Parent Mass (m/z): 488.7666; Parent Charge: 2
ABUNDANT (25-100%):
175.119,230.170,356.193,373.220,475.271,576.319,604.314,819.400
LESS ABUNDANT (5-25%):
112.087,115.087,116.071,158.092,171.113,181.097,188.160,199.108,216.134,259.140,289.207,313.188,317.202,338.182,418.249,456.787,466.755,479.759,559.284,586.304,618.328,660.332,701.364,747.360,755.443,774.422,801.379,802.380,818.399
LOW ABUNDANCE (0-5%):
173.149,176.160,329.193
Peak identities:
175.119	y1 +R
373.220	y3 +PT
559.284	y5 +GE
660.332	y6 +T
317.202	b1 +[TMT6plex]-S
418.249	b2 +T
475.271	b3 +G
604.314	b4 +E
701.364	b5 +P
158.092	y1-NH3
259.140	y2-NH3
356.193	y3-NH3
586.304	b4-H2O
289.207	a1
576.319	a4
479.759	precursor-H2O++
171.113	internal PT-CO
181.097	internal PT-H2O
199.108	internal PT
112.087	imm. R-NH3
230.170	whole tag
Candidates, best first: {"[TMT6plex]-STGEPTR": "99%"}
Mods: a TMT 6/10/11-plex tag on the N-terminus
Chemical formula: C37[13C]4H70N11[15N]O15
Monoisotopic mass: 975.5188 Da
Explained intensity: 73%
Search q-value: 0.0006
Protein's organism: Homo sapiens
Observed mass: 975.519 Da
Order not shown by the fragments: none

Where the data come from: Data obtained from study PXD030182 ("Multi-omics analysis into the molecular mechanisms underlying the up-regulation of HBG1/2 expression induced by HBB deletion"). Material from Homo sapiens was analysed. Recorded for this sample: strain: HUDEP2; material: cells; mixed conditions: wild type and HBB knockout. Proteins were subjected to digestion with trypsin. These are HCD spectra acquired on LTQ Orbitrap.